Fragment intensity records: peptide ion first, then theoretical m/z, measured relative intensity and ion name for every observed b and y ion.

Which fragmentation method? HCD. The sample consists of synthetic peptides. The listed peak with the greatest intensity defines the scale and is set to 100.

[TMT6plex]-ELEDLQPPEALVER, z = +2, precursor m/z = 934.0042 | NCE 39
175.119 | 35 "y1"
304.162 | 6 "y2"
359.213 | 51 "b1"
403.230 | 5 "y3"
472.297 | 21 "b2"
516.314 | 4 "y4"
587.351 | 29 "y5"
601.339 | 20 "b3"
698.359 | 3 "y12 2+"
716.366 | 100 "b4"
813.446 | 9 "y7"
829.450 | 28 "b5"
910.499 | 67 "y8"
957.509 | 55 "b6"
1038.558 | 8 "y9"
1054.562 | 1 "b7"
1151.642 | 33 "y10"
1266.669 | 10 "y11"
1280.657 | 1 "b9"
1351.694 | 1 "b10"
1395.711 | 7 "y12"
1508.796 | 7 "y13"
1692.889 | 2 "b13"

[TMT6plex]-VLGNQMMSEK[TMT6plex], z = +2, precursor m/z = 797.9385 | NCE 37
329.239 | 100 "b1"
376.276 | 55 "y1"
442.323 | 41 "b2"
499.344 | 17 "b3"
505.318 | 21 "y2"
592.350 | 40 "y3"
613.387 | 28 "b4"
723.391 | 35 "y4"
741.446 | 38 "b5"
854.431 | 26 "y5"
872.486 | 29 "b6"
982.490 | 15 "y6"
1003.527 | 17 "b7"
1090.559 | 11 "b8"
1096.533 | 10 "y7"
1153.554 | 34 "y8"
1219.601 | 9 "b9"
1266.638 | 36 "y9"

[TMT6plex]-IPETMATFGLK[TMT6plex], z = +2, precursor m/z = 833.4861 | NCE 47
343.254 | 100 "b1"
376.276 | 67 "y1"
440.307 | 3 "b2"
489.360 | 15 "y2"
546.381 | 31 "y3"
569.350 | 9 "b3"
670.397 | 7 "b4"
693.450 | 14 "y4"
794.497 | 7 "y5"
801.438 | 4 "b5"
865.534 | 5 "y6"
872.475 | 2 "b6"
973.523 | 1 "b7"
996.575 | 1 "y7"
1323.718 | 1 "y10"

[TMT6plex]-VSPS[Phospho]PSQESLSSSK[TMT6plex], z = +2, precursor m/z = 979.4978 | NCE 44
329.239 | 100 "b1"
376.276 | 37 "y1"
416.271 | 77 "b2"
463.308 | 29 "y2"
513.323 | 4 "b3"
550.340 | 25 "y3"
637.372 | 33 "y4"
750.456 | 11 "y5"
837.488 | 16 "y6"
966.531 | 6 "y7"
1094.589 | 2 "y8"
1181.621 | 1 "y9"
1278.674 | 4 "y10"

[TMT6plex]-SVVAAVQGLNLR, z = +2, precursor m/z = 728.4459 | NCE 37
175.119 | 64 "y1"
288.203 | 15 "y2"
317.202 | 100 "b1"
402.246 | 8 "y3"
416.271 | 98 "b2"
471.280 | 24 "y9 2+"
515.339 | 73 "b3"
572.352 | 17 "y5"
586.376 | 71 "b4"
657.413 | 97 "b5"
700.410 | 17 "y6"
756.482 | 44 "b6"
799.478 | 14 "y7"
870.516 | 23 "y8"
884.540 | 14 "b7"
941.553 | 63 "y9"
1040.621 | 40 "y10"
1054.646 | 6 "b9"
1139.690 | 24 "y11"
1168.689 | 6 "b10"
1281.773 | 10 "b11"

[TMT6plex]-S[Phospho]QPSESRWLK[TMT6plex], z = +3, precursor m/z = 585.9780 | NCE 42
376.276 | 95 "y1"
397.169 | 17 "b1"
416.274 | 5 "y4 2+"
459.790 | 100 "y5 2+"
489.360 | 68 "y2"
524.311 | 4 "y6 2+"
525.227 | 7 "b2"
541.247 | 3 "b7 2+"
567.827 | 6 "y7 2+"
616.353 | 43 "y8 2+"
675.439 | 49 "y3"
680.383 | 7 "y9 2+"
838.355 | 3 "b5"
918.572 | 2 "y5"
1231.700 | 5 "y8"

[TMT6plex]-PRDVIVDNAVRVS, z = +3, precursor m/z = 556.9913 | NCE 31
106.050 | 5 "y1"
205.118 | 3 "y2"
242.166 | 5 "b2 2+"
299.679 | 67 "b3 2+"
349.213 | 11 "b4 2+"
361.219 | 8 "y3"
405.755 | 27 "b5 2+"
430.235 | 3 "y8 2+"
455.290 | 32 "b6 2+"
460.288 | 11 "y4"
512.803 | 100 "b7 2+"
531.325 | 11 "y5"
569.825 | 18 "b8 2+"
605.343 | 27 "b9 2+"
645.368 | 48 "y6"
654.877 | 6 "b10 2+"
760.395 | 27 "y7"
810.503 | 6 "b5"
859.463 | 14 "y8"
909.572 | 3 "b6"
972.547 | 3 "y9"
1071.616 | 11 "y10"

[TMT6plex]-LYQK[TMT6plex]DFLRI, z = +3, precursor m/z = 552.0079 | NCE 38
288.203 | 2 "y2"
343.254 | 12 "b1"
496.321 | 7 "b4 2+"
506.318 | 5 "b2"
548.355 | 30 "y4"
553.834 | 100 "b5 2+"
574.853 | 5 "y7 2+"
627.368 | 33 "b6 2+"
634.376 | 2 "b3"
656.385 | 19 "y8 2+"
663.382 | 2 "y5"
683.910 | 19 "b7 2+"

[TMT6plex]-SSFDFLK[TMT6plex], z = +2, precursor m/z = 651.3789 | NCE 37
317.202 | 28 "b1"
376.276 | 61 "y1"
404.234 | 19 "b2"
489.360 | 24 "y2"
551.303 | 10 "b3"
636.428 | 67 "y3"
666.330 | 100 "b4"
751.455 | 14 "y4"
813.398 | 27 "b5"
898.524 | 11 "y5"
926.482 | 15 "b6"
985.556 | 10 "y6"

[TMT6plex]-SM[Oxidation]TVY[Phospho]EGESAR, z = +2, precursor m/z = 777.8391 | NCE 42
175.119 | 100 "y1"
246.156 | 30 "y2"
317.202 | 55 "b1"
333.188 | 72 "y3"
462.231 | 10 "y4"
464.238 | 8 "b2"
519.252 | 57 "y5"
565.285 | 8 "b3"
648.295 | 11 "y6"
664.354 | 13 "b4"
891.324 | 7 "y7"
907.383 | 2 "b5"
990.393 | 31 "y8"
1091.441 | 14 "y9"
1093.447 | 3 "b7"